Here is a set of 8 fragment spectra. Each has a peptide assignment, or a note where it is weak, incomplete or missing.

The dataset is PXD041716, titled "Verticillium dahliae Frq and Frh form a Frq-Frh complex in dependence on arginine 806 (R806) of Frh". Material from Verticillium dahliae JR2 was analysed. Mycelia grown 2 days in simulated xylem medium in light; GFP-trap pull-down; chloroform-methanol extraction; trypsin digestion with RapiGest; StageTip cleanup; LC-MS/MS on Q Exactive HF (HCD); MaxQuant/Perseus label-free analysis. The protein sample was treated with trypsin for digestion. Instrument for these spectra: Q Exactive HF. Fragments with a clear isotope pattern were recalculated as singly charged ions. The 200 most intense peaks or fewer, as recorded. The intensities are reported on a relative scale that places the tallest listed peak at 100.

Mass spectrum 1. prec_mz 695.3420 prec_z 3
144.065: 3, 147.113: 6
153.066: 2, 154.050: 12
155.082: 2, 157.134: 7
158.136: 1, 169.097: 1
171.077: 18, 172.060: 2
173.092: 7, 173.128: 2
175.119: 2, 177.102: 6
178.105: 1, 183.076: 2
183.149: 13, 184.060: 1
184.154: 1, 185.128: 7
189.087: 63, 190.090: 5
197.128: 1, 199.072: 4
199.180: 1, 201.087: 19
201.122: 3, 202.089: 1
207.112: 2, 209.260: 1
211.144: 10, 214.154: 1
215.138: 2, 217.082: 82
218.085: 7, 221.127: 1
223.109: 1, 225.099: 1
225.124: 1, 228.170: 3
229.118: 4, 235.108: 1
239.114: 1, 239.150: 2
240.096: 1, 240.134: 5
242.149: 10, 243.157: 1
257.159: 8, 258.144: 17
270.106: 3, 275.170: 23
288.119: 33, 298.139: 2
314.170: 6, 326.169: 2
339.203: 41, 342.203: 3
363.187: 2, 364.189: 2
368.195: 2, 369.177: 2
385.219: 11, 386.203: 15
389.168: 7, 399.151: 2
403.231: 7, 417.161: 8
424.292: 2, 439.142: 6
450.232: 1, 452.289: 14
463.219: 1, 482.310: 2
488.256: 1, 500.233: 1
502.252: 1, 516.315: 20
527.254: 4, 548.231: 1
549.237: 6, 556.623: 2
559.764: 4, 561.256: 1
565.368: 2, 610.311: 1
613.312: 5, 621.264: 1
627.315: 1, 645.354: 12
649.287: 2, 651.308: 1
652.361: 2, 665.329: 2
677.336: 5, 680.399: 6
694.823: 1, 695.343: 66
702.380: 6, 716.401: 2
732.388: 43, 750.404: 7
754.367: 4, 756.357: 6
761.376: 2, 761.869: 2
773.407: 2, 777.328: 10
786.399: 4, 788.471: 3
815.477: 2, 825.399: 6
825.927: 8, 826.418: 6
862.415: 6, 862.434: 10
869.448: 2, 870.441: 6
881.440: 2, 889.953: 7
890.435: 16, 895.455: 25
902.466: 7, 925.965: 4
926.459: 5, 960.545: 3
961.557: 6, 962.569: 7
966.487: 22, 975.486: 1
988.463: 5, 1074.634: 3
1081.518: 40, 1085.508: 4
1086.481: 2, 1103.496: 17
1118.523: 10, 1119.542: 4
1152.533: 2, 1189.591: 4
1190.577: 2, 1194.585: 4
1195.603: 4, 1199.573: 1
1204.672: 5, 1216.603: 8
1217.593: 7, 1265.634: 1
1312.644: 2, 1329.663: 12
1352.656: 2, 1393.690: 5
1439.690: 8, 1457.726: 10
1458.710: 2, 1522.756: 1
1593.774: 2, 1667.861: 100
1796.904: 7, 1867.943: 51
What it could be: not identified
Precursor neutral mass: 2083.004 Da

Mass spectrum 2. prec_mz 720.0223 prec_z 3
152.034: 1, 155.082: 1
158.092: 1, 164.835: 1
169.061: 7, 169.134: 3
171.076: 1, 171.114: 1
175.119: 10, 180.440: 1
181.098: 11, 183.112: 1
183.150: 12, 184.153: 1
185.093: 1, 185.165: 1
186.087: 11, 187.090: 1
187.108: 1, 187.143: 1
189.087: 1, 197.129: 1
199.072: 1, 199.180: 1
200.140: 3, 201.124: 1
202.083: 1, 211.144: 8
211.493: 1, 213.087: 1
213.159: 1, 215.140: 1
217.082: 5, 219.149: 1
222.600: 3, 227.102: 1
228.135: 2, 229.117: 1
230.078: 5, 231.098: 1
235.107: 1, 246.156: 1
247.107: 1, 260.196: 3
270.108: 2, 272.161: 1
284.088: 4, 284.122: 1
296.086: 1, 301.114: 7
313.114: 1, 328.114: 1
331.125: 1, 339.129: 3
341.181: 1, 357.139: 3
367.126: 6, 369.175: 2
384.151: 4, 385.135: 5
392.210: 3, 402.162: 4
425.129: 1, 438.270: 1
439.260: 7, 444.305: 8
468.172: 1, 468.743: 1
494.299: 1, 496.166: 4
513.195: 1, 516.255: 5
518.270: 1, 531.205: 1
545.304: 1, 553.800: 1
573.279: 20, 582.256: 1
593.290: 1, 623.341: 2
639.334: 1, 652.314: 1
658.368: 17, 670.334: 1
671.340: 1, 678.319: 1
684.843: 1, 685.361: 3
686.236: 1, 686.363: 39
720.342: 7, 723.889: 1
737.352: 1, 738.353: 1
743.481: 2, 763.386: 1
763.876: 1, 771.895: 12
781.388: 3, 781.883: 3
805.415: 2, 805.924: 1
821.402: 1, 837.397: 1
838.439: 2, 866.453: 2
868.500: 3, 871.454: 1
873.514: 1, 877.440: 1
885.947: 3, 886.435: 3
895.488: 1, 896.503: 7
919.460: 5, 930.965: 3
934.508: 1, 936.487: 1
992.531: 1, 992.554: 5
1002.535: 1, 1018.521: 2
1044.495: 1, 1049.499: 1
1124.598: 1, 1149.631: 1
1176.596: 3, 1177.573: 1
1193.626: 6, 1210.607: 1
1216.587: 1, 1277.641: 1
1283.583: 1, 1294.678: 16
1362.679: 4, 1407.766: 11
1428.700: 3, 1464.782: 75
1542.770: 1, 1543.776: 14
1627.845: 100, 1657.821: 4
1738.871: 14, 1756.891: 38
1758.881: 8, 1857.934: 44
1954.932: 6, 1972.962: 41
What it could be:
  ANDTEYGLTSAVFTEDLRR	0.90
Intensity explained: 59%
Backbone bonds with an ion: 12 of 18
Precursor neutral mass: 2157.045 Da
Order not fixed by the main ion series: A1-N2, A11-V12, F13-D16, L17-R18
Annotation: 1627.85 [y14] | 1464.78 [y13] | 1857.93 [y16] | 1972.96 [y17] | 1756.89 [y15] | 1294.68 [y11] | 1738.87 [y15-H2O] | 186.09 [b2] | 1407.77 [y12] | 175.12 [y1] | 444.31 [y3] | 169.06 [b2-NH3] | 301.11 [b3] | 1193.63 [y10] | 919.46 [y7-NH3] | 230.08 [int(ND)] | 385.14 [b4-NH3] | 217.08 [int(DT)] | 284.09 [b3-NH3] | 402.16 [b4] | 384.15 [b4-H2O] | 1176.60 [y10-NH3] | 805.42 [y14-H2O^2+] | 531.21 [b5] | 936.49 [y7] | 723.89 [y13-H2O^2+] | 513.20 [b5-H2O] | 213.09 [int(TE-H2O)] | 199.07 [int(DT-H2O)] | 553.80 [y9^2+] | 272.16 [int(GLT)] | 197.13 [int(LT-H2O)] | 1277.64 [y11-NH3] | 313.11 [int(NDT-H2O)] | 231.10 [int(TE)] | 215.14 [int(LT)] | 331.13 [int(NDT)] | 171.08 [int(TS-H2O)] | 229.12 [int(DL)] | 187.14 [int(LT-CO)] | 158.09 [a2] | 202.08 [int(ND-CO)] | 189.09 [int(TS)] | 201.12 [int(DL-CO)] | 639.33 [y11-NH3^2+] | 171.11 [int(GL)] | 187.09 [b2 iso1]

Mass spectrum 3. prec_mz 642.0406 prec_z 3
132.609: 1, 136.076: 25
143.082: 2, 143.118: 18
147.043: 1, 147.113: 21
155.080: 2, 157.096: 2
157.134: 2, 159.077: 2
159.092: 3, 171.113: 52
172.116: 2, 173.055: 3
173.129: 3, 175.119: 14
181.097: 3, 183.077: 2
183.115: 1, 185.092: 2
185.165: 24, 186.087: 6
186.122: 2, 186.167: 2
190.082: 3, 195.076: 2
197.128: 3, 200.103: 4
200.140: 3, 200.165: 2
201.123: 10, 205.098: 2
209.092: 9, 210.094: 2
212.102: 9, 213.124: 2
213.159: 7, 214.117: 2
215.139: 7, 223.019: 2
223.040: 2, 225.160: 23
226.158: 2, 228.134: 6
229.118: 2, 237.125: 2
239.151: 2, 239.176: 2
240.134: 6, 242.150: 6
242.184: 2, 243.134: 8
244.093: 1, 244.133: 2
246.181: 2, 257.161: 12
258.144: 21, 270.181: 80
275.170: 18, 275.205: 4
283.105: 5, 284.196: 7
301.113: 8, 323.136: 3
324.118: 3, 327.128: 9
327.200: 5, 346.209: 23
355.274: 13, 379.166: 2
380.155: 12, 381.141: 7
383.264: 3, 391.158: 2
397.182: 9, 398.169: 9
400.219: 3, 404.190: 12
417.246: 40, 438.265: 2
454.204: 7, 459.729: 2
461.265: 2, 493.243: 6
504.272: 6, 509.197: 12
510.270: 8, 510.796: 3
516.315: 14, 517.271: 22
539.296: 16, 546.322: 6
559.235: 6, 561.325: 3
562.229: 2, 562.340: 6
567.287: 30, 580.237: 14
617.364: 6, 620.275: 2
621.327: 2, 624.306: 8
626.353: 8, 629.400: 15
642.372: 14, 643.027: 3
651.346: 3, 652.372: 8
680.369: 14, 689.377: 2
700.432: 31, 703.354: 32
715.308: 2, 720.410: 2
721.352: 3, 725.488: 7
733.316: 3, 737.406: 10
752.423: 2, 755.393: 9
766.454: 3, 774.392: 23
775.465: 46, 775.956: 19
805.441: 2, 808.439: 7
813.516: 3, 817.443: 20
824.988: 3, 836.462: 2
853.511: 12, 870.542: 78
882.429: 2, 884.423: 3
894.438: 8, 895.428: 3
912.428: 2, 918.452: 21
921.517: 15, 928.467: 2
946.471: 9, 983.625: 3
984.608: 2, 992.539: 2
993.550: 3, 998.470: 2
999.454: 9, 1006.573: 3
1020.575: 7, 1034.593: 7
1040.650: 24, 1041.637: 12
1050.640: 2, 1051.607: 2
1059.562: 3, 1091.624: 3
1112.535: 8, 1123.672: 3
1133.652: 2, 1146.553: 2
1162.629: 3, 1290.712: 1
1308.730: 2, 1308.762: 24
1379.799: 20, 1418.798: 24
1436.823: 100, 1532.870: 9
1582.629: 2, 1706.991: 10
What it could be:
  (+57.02)-LGVIGAGQMGLGIALVAAQK	0.65
Precursor neutral mass: 1923.100 Da
Annotation: 270.18 [int(GVI)] | 870.54 [y9] | 171.11 [b1] | 417.25 [y4] | 700.43 [y7] | 1040.65 [y11] | 346.21 [y3] | 147.11 [y1] | 258.14 [y2-NH3] | 143.12 [a1] | 275.17 [y2] | 629.40 [y6] | 516.32 [y5] | 853.51 [y9-NH3] | 257.16 [y2-H2O] | 284.20 [int(LGI)] | 186.09 [int(GAG)] | 228.13 [b2] | 242.15 [int(IGA)] | 327.20 [b3] | 983.63 [y10] | 400.22 [y4-NH3] | 813.52 [y8] | 200.14 [a2] | 172.12 [b1 iso1]

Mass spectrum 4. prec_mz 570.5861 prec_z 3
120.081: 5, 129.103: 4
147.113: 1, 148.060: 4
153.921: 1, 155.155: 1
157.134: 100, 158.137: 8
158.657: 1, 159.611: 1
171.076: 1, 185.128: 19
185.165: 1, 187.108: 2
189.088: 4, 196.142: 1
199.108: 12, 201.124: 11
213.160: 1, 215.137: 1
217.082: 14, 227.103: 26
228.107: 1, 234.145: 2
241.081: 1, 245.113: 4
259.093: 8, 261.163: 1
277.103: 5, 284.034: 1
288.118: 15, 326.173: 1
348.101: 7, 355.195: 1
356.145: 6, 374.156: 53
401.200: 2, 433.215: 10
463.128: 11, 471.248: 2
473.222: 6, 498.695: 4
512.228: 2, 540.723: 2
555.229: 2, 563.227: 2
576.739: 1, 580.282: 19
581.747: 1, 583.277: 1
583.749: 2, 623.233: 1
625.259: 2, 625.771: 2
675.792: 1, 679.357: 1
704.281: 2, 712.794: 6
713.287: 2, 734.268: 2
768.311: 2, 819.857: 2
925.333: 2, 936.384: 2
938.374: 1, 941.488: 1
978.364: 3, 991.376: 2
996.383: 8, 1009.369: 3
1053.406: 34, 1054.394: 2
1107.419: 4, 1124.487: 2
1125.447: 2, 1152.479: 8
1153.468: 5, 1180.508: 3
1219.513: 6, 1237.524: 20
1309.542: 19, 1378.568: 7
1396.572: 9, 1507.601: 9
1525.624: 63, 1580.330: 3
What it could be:
  AITDAIEAGELDVPEE and a calcium ion in place of two protons (+37.947 Da), position not fixed by the fragments	0.90
Precursor neutral mass: 1708.736 Da
Annotation: 157.13 [a2] | 1525.62 [y14] | 374.16 [y3] | 227.10 [int(PE)] | 1237.52 [b12] | 1309.54 [y12] | 185.13 [b2] | 288.12 [int(TDA)] | 217.08 [int(TD)] | 199.11 [int(PE-CO)] | 1507.60 [y14-H2O] | 158.14 [a2 iso1] | 996.38 [y9] | 259.09 [y2-H2O] | 1219.51 [b12-H2O] | 356.15 [y3-H2O] | 473.22 [y4] | 277.10 [y2] | 148.06 [y1] | 1107.42 [y10-H2O] | 189.09 [int(TD-CO)] | 978.36 [y9-H2O] | 401.20 [b4] | 326.17 [int(VPE)] | 228.11 [int(PE) iso1] | 215.14 [int(IT)]

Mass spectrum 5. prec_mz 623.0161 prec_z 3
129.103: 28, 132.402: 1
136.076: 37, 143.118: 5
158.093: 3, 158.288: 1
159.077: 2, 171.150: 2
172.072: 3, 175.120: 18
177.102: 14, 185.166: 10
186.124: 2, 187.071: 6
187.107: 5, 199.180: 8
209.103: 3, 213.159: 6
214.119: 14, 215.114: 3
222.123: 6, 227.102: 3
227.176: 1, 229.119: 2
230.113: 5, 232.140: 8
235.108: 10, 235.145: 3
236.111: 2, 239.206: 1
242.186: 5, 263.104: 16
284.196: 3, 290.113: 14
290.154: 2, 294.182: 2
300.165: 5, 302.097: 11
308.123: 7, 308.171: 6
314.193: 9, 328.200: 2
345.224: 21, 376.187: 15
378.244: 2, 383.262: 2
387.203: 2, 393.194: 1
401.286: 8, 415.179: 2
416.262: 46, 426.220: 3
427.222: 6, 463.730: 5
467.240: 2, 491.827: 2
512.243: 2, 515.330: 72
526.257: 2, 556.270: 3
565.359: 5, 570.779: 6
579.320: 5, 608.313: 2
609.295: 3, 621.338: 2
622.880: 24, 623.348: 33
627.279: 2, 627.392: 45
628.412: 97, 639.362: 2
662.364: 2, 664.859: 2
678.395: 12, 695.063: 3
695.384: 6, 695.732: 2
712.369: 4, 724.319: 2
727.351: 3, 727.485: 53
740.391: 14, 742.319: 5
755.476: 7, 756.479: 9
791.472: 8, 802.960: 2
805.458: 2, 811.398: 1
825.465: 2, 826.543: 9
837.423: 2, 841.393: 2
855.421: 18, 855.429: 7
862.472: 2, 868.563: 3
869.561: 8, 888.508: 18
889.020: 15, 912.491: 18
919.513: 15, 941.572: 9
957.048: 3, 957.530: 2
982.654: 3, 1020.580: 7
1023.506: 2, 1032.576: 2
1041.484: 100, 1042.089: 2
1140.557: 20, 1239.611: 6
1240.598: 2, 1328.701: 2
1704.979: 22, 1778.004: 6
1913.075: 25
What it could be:
  (+57.02)-GGKPETIDADVVLVAIGR	0.70
Precursor neutral mass: 1866.026 Da
Annotation: 1041.48 [b10] | 628.41 [y6] | 515.33 [y5] | 727.49 [y7] | 416.26 [y4] | 345.22 [y3] | 1140.56 [b11] | 175.12 [y1] | 855.42 [b8] | 740.39 [b7] | 302.10 [int(DAD)] | 185.17 [int(VL-CO)] | 941.57 [y9] | 826.54 [y8] | 232.14 [y2] | 213.16 [int(VL)] | 1239.61 [b12] | 570.78 [b11^2+] | 187.07 [int(DA)] | 300.17 [b3] | 463.73 [b9^2+] | 215.11 [y2-NH3] | 158.09 [y1-NH3] | 172.07 [b2] | 227.10 [int(PE)] | 609.30 [b6-H2O] | 284.20 [int(LVA)] | 512.24 [b10-H2O^2+] | 526.26 [b5] | 328.20 [y3-NH3] | 383.26 [int(VLVA)] | 159.08 [int(DA-CO)] | 186.12 [int(GK)] | 229.12 [int(ID)] | 837.42 [b8-H2O] | 415.18 [int(IDAD)]

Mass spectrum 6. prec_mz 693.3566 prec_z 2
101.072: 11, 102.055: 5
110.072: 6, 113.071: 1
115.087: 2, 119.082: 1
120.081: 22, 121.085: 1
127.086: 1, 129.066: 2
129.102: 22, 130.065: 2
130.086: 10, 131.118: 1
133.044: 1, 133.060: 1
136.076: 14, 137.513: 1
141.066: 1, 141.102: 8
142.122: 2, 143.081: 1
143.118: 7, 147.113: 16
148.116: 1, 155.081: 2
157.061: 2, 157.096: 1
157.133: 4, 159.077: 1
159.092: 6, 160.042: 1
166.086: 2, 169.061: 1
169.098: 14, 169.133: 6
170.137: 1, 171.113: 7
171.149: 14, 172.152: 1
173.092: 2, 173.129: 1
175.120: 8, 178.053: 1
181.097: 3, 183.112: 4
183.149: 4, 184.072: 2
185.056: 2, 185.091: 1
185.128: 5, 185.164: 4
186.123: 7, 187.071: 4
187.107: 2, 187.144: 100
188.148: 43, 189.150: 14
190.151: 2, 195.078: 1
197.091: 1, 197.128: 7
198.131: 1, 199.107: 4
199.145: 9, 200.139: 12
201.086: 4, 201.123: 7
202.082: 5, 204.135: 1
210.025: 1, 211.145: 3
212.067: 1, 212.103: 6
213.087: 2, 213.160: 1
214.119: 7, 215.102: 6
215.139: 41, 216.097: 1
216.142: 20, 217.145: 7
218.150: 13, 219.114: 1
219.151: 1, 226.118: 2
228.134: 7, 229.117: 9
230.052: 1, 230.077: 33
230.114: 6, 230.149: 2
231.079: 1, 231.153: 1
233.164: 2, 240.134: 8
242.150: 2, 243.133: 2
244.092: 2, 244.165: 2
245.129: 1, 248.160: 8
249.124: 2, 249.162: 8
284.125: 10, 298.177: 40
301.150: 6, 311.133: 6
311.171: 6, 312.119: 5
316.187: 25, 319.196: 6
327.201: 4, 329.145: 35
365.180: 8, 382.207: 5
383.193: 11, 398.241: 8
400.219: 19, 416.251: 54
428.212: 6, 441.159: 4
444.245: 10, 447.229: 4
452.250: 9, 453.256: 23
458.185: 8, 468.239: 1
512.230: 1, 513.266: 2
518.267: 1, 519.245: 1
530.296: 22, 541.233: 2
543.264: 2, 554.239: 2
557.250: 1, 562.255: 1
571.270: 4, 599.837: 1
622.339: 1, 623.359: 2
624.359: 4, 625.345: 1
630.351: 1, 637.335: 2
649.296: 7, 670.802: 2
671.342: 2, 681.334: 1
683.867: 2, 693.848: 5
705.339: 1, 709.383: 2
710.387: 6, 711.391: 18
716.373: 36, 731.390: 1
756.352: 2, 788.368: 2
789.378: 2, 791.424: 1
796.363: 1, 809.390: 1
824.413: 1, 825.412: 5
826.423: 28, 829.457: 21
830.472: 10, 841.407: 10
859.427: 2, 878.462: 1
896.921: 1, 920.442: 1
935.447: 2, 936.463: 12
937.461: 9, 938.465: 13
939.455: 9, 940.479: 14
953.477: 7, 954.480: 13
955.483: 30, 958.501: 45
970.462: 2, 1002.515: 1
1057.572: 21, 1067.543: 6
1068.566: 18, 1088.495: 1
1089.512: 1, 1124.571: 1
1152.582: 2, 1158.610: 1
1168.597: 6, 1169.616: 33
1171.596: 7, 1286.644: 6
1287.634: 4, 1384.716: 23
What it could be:
  VN(+0.98)NVELWNPTAK	0.95
Intensity explained: 29%
Backbone bonds with an ion: 11 of 11
Precursor neutral mass: 1384.699 Da
Order not fixed by the main ion series: none
Annotation: 416.25 [y4] | 958.50 [y8] | 716.37 [y6] | 329.15 [b3] | 530.30 [y5] | 129.10 [y1-H2O] | 829.46 [y7] | 1057.57 [y9] | 400.22 [a4] | 147.11 [y1] | 940.48 [y8-H2O] | 218.15 [y2] | 200.14 [y2-H2O] | 130.09 [y1-NH3] | 458.19 [int(N(+0.98)NVE)] | 398.24 [y4-H2O] | 201.12 [y2-NH3] | 1171.60 [y10] | 1286.64 [y11] | 301.15 [a3] | 319.20 [y3] | 428.21 [b4] | 311.13 [b3-H2O] | 215.10 [b2] | 159.09 [imm(W)] | 312.12 [b3-NH3] | 102.06 [imm(E)] | 513.27 [y5-NH3] | 187.11 [a2] | 970.46 [b8] | 557.25 [b5] | 197.09 [b2-H2O] | 219.15 [y2 iso1] | 148.12 [y1 iso1]

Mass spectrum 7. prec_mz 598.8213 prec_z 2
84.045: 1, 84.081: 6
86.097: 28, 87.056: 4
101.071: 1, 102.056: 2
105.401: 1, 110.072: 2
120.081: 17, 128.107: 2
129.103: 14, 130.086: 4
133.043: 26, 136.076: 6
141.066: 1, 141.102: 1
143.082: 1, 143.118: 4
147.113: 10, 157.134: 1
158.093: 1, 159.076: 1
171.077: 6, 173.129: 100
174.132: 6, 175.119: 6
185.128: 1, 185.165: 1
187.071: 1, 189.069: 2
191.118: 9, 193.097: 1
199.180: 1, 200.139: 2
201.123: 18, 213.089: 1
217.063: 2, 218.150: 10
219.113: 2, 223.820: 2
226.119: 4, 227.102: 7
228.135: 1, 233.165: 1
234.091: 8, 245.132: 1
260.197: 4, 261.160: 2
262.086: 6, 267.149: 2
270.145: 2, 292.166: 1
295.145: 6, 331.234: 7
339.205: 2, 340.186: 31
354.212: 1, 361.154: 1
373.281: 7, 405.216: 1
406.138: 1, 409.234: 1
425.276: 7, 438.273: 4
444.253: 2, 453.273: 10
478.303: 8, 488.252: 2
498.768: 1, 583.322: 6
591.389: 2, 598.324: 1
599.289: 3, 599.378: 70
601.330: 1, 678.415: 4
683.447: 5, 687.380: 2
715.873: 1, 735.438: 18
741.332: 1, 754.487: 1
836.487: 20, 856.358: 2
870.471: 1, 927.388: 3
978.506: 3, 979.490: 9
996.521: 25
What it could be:
  SIC(+57.02)TGSLFLAK	0.99
Intensity explained: 59%
Backbone bonds with an ion: 9 of 10
Precursor neutral mass: 1195.628 Da
Order not fixed by the main ion series: S1-I2
Annotation: 173.13 [a2] | 86.10 [imm(L/I)] | 133.04 [imm(C(cam))] | 996.52 [y9] | 836.49 [y8] | 735.44 [y7] | 201.12 [b2] | 120.08 [imm(F)] | 129.10 [y1-H2O] | 147.11 [y1] | 218.15 [y2] | 979.49 [b9] | 478.30 [y4] | 234.09 [int(C(+57.02)T-CO)] | 331.23 [y3] | 174.13 [a2 iso1] | 84.08 [imm(K-NH3)] | 262.09 [int(C(+57.02)T)] | 130.09 [y1-NH3] | 678.42 [y6] | 978.51 [y9-H2O] | 591.39 [y5] | 261.16 [int(LF)] | 200.14 [y2-H2O] | 157.13 [int(LA-CO)] | 406.14 [int(C(+57.02)TGS)] | 233.17 [int(LF-CO)] | 361.15 [b3] | 185.13 [int(LA)] | 498.77 [y9^2+] | 159.08 [int(TG)] | 141.07 [int(TG-H2O)] | 405.22 [int(GSLF)]

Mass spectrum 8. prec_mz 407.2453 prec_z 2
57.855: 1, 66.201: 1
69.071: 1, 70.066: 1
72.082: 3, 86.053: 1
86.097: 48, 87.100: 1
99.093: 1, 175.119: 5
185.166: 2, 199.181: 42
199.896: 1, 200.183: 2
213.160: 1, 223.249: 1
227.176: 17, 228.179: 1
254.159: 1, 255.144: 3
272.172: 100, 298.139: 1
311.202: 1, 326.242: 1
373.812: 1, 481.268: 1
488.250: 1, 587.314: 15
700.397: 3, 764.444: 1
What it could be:
  IIVTDPR	0.98
Intensity explained: 97%
Backbone bonds with an ion: 5 of 6
Precursor neutral mass: 812.476 Da
Order not fixed by the main ion series: T4-D5
Annotation: 272.17 [y2] | 86.10 [imm(L/I)] | 199.18 [a2] | 227.18 [b2] | 587.31 [y5] | 175.12 [y1] | 72.08 [imm(V)] | 255.14 [y2-NH3] | 700.40 [y6] | 185.17 [int(IV-CO)] | 200.18 [a2 iso1] | 87.10 [imm(L/I) iso1] | 488.25 [y4] | 213.16 [int(IV)] | 254.16 [y2-H2O] | 228.18 [b2 iso1] | 70.07 [imm(P)] | 326.24 [b3]